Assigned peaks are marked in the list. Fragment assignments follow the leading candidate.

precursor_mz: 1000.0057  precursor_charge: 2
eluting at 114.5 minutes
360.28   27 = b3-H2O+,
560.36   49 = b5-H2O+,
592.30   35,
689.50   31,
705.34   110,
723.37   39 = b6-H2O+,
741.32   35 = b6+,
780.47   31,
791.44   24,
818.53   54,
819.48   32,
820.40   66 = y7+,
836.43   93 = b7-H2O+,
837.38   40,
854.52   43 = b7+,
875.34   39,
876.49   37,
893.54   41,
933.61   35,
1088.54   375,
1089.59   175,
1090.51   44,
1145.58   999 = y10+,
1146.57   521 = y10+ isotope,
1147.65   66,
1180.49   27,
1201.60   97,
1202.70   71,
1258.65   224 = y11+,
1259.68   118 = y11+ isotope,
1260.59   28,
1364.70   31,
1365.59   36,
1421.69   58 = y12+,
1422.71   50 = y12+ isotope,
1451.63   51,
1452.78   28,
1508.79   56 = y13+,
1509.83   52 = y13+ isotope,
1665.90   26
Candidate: FETLSYLPDLTD[+57.0215]SELAK - very weak, 20%; alternatively FETLSYLPD[+57.0215]LTDSELAK - very weak, 15%
The fragments leave the site open.
Measured neutral mass: 1997.997 Da

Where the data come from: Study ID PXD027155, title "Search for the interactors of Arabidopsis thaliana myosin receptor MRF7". Biological source: Arabidopsis thaliana. Recorded for this sample: strain: Col-0; material: whole seedlings; genotype: wild type; treatment: GFP-Trap pull-down; time: 2 weeks; medium: half-strength MS agar; extract: GFP-Trap co-immunoprecipitate, in-gel trypsin digest. Proteolytic enzyme: trypsin. Acquisition details: instrument LTQ Orbitrap Velos, fragmentation CID. Low-resolution MS/MS; allow 0.5 m/z on fragment masses.